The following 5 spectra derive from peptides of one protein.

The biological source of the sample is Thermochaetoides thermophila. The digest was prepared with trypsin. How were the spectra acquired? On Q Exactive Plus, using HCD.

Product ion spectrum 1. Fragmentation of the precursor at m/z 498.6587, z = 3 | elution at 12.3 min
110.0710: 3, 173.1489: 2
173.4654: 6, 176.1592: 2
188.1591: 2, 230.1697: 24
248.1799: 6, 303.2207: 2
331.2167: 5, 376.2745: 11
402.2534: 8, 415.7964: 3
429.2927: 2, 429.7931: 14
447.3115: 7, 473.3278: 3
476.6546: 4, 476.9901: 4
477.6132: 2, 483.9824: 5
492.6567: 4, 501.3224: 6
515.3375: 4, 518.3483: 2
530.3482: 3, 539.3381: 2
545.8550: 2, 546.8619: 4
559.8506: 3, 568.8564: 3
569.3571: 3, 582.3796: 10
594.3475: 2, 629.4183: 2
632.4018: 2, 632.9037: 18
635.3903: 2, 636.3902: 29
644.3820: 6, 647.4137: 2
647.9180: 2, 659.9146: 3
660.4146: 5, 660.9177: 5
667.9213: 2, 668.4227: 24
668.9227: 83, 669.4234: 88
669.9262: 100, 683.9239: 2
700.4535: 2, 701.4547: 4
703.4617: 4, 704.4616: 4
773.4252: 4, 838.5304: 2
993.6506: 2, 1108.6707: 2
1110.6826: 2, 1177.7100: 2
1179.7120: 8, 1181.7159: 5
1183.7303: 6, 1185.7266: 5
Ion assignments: 636.39 is y3; 230.17 is whole tag; 429.79 is b4^2; 376.27 is y1; 582.38 is y6^2; 402.25 is b2; 501.32 is b3; 331.22 is b1; 546.86 is y5^2; 492.66 is precursor-H2O^3; 473.33 is a3; 559.85 is b6^2; 303.22 is a1; 539.34 is y2; 993.65 is y4
Peptide: (tmt)-TAVK(tmt)PYK(tmt), probability 0.99

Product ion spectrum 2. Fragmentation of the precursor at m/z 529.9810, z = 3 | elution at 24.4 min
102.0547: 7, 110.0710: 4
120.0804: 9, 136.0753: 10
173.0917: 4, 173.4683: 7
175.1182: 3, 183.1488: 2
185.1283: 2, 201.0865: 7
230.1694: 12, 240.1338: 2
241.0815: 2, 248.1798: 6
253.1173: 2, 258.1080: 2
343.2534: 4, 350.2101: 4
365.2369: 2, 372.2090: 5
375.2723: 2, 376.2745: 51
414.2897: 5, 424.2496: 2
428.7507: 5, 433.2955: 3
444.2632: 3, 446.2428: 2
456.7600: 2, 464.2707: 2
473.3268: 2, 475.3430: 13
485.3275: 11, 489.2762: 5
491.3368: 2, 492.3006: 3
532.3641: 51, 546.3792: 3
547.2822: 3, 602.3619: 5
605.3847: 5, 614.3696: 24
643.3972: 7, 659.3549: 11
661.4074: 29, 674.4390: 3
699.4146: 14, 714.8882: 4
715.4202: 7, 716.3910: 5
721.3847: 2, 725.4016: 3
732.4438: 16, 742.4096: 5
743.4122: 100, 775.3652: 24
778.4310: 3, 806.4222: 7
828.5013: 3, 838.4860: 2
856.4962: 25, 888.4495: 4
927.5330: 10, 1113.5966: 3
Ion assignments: 743.41 is b5; 532.36 is y3; 376.27 is y1; 661.41 is y4; 856.50 is b6; 614.37 is b4; 732.44 is y5; 475.34 is y2; 230.17 is whole tag; 485.33 is b3; 927.53 is b7; 201.09 is internal AE; 715.42 is y5-NH3; 102.05 is E immonium; 643.40 is y4-H2O; 414.29 is b2; 343.25 is b1; 173.09 is internal AE-CO; 1113.60 is b9; 725.40 is b5-H2O; 828.50 is y6-NH3; 258.11 is internal AEG; 838.49 is b6-H2O; 185.13 is internal LA
Peptide: (tmt)-IAAEELAEGVK(tmt), probability 0.99

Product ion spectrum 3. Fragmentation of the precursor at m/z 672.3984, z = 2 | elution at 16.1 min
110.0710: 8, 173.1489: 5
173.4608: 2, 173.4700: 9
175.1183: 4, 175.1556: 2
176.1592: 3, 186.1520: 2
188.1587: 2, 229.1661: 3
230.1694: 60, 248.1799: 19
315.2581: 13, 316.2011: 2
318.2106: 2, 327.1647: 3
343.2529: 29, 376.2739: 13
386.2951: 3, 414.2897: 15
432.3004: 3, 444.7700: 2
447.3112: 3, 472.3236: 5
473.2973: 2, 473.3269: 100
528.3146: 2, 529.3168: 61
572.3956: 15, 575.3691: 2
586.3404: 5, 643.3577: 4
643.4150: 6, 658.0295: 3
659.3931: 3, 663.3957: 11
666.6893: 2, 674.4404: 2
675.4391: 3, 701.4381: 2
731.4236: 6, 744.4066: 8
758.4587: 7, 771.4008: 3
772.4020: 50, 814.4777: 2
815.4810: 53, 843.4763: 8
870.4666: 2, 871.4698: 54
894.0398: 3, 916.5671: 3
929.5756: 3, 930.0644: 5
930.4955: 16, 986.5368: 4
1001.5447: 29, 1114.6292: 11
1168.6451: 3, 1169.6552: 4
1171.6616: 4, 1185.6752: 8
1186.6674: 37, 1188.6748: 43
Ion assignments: 473.33 is y2; 529.32 is b3; 230.17 is whole tag; 871.47 is b7; 815.48 is y6; 772.40 is b6; 343.25 is b1; 1001.54 is y8; 414.29 is b2; 572.40 is y3; 315.26 is a1; 376.27 is y1; 663.40 is precursor-H2O^2; 843.48 is a7; 744.41 is a6; 758.46 is y5; 586.34 is b4; 643.36 is b5; 386.30 is a2; 701.44 is y4
Peptide: (tmt)-LADGGEVPK(tmt), probability 0.99

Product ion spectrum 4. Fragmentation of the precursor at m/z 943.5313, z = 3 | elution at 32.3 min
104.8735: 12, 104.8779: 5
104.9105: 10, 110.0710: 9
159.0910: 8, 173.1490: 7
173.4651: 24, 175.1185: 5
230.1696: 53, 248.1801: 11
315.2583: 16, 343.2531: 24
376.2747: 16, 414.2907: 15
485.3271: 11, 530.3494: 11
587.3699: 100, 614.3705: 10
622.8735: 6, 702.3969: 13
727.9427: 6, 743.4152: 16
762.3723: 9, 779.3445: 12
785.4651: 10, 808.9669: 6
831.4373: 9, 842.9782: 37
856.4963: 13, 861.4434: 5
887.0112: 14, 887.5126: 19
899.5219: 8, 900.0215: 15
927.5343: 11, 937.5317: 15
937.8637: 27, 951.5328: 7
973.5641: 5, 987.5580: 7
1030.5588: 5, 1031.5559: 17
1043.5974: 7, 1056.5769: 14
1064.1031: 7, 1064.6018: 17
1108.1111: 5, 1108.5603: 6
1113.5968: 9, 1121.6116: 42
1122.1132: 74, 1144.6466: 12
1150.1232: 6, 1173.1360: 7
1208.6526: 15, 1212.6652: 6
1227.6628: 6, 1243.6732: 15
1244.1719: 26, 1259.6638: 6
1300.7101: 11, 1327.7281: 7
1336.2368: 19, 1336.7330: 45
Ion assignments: 587.37 is y4; 1122.11 is b17^2 iso1; 230.17 is whole tag; 1121.61 is b17^2; 842.98 is b12^2; 937.86 is precursor-NH3^3; 1244.17 is y20^2 iso1; 343.25 is b1; 887.51 is y13^2 iso1; 1031.56 is y8; 1064.60 is b16^2 iso1; 376.27 is y1; 315.26 is a1; 743.42 is b5; 900.02 is b13^2 iso1; 1243.67 is y20^2; 414.29 is b2; 937.53 is precursor-H2O^3; 887.01 is y13^2; 1056.58 is b8; 856.50 is b6; 702.40 is y5; 1144.65 is y9; 530.35 is y3; 927.53 is b7; 485.33 is b3; 785.47 is b11^2; 614.37 is b4; 831.44 is y6; 1113.60 is b9; 899.52 is b13^2; 1043.60 is y16^2; 1064.10 is b16^2; 951.53 is y14^2; 1150.12 is b18^2; 1212.67 is b10; 808.97 is y11^2; 1259.66 is y10; 1108.11 is y17^2
Peptide: (tmt)-IAAEELAEGVK(tmt)DISLEDGPGK(tmt), probability 0.99

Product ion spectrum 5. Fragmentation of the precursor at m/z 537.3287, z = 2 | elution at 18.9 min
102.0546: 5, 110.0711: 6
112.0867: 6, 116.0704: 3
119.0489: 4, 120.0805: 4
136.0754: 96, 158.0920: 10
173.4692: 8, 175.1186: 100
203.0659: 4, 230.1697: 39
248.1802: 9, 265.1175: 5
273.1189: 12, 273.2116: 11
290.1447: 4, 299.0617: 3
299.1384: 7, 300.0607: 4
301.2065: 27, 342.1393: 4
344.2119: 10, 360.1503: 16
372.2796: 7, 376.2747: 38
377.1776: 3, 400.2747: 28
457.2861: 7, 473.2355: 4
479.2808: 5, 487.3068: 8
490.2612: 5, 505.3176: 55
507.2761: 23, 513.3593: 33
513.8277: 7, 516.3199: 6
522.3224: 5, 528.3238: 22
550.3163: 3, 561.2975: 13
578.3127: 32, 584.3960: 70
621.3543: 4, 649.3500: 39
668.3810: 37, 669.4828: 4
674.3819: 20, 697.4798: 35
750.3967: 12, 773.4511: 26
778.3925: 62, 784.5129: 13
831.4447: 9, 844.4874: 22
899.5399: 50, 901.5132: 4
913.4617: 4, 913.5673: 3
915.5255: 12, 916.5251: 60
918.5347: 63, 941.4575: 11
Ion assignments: 175.12 is y1; 584.40 is b4; 899.54 is b7; 230.17 is whole tag; 697.48 is b5; 513.36 is b3; 400.27 is b2; 301.21 is b1; 773.45 is y7; 528.32 is precursor-H2O^2; 674.38 is y6; 360.15 is y3-NH3; 784.51 is b6; 561.30 is y5; 273.12 is y2-NH3; 273.21 is a1; 158.09 is y1-NH3; 372.28 is a2; 112.09 is R-NH3 immonium; 490.26 is y4; 290.14 is y2; 203.07 is internal SD; 473.24 is y4-NH3; 669.48 is a5; 377.18 is y3
Peptide: (tmt)-AVLALSDR, probability 0.99

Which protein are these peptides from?
cysteine--tRNA ligase (CTHT_0064250, G0SEM2, Chaetomium thermophilum).

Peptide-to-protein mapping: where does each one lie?
IAAEELAEGVK (573-583), IAAEELAEGVKDISLEDGPGK (573-593), TAVKPYK (690-696), AVLALSDR (772-779), LADGGEVPK (872-880).

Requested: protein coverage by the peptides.
Coverage = 45/907 residues = 5%.